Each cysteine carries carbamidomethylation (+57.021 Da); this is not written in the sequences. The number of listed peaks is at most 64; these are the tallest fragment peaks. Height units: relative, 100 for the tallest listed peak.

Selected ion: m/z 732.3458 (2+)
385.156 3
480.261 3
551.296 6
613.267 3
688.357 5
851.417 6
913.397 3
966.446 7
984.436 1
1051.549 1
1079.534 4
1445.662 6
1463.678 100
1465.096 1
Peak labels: 385.156 b3+, 480.261 y4+, 551.296 y5+, 613.267 b5+, 688.357 y6+, 851.417 y7+, 913.397 b7+, 966.446 y8+, 984.436 b8+, 1079.534 y9+, 1463.678 precursor+
Proposed peptide: [Gln->pyro-Glu]-QCLLDYHAGFTR (99%)
Modified residues: cyclisation to pyroglutamate on the N-terminus; Monoisotopic mass: 1462.6663 Da; Error: +7.3 ppm; Backbone bonds with an ion: 6 of 11; Observed mass: 1462.677 Da; Order not shown by the fragments: Q1-L3, G9-R12

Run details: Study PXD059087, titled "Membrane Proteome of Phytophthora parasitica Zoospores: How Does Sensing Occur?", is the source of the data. The biological material was derived from Phytophthora nicotianae. The sample: material: zoospore flagella membrane fraction; time: zoospore stage; medium: V8 liquid medium, then 2% water agar for 7 days, zoospores released in water; extract: membrane-enriched (Mem-PER), SDS-PAGE gel band in-gel tryptic digest. Digestion was done with trypsin. The experiment used timsTOF Pro as its mass spectrometer.